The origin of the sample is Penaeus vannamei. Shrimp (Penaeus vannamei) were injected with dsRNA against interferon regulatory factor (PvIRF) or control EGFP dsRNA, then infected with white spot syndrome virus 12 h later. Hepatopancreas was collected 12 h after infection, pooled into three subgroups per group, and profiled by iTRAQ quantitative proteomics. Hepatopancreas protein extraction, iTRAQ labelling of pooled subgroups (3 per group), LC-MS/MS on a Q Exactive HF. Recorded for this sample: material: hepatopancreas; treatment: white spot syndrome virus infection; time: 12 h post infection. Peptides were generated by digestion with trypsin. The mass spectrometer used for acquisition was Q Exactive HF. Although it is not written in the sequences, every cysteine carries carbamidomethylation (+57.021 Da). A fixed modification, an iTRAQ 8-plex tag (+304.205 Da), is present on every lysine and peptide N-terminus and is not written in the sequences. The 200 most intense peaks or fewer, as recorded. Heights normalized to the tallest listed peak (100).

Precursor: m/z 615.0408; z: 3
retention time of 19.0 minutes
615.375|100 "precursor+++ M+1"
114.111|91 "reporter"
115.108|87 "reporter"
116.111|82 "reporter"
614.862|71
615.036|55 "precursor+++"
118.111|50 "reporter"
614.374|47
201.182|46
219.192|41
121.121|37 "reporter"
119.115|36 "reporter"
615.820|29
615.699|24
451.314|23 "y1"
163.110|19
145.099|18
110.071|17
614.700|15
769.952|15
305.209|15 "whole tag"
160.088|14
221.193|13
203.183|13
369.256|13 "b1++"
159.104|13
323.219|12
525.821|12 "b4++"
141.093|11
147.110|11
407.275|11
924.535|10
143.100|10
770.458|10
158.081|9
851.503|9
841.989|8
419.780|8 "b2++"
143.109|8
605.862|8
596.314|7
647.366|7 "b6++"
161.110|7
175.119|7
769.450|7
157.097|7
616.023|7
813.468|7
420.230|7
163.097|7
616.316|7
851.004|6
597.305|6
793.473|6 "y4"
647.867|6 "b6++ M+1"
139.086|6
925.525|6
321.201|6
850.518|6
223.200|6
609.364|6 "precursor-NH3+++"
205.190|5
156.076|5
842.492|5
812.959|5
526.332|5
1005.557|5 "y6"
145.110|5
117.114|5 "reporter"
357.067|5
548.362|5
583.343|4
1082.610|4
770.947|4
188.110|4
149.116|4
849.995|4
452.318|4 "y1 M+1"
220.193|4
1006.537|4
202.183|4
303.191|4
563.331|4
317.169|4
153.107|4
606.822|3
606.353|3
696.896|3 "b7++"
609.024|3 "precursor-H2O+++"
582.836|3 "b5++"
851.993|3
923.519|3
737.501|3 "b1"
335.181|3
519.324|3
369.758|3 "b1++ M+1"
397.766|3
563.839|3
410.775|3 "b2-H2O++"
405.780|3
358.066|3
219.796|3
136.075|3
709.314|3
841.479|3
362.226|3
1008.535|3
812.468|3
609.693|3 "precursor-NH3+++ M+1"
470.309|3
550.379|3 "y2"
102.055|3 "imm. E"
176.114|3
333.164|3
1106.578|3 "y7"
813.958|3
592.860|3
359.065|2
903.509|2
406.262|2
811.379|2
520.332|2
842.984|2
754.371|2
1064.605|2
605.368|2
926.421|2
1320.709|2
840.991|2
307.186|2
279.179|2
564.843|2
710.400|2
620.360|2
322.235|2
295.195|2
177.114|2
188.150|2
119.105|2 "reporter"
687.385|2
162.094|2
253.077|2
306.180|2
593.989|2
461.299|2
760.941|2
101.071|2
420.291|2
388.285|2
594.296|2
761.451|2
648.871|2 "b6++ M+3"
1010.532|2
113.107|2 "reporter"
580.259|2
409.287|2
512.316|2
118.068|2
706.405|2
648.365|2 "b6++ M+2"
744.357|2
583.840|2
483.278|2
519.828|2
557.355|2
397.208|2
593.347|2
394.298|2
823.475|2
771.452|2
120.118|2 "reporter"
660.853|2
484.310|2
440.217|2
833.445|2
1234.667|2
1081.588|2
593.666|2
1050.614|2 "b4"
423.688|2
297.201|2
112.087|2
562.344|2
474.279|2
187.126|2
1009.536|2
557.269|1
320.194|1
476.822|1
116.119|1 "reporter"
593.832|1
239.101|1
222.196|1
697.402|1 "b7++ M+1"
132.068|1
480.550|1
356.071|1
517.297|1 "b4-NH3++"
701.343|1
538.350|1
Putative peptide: KTPDNEVK - 0.90
Modifications: only the fixed ones
Elemental formula: C60[13C]21H139N20[15N]3O24
Calculated mass: 1842.0979 Da
Mass error: +1.5 ppm
Matched intensity: 43%
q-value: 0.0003
Protein: Catenin delta-2 (C7M84_003035, A0A423TP76)
Position in protein: 79-86
Organism: Penaeus vannamei
Observed mass: 1842.101 Da
Residues the ladder does not order: P3-D4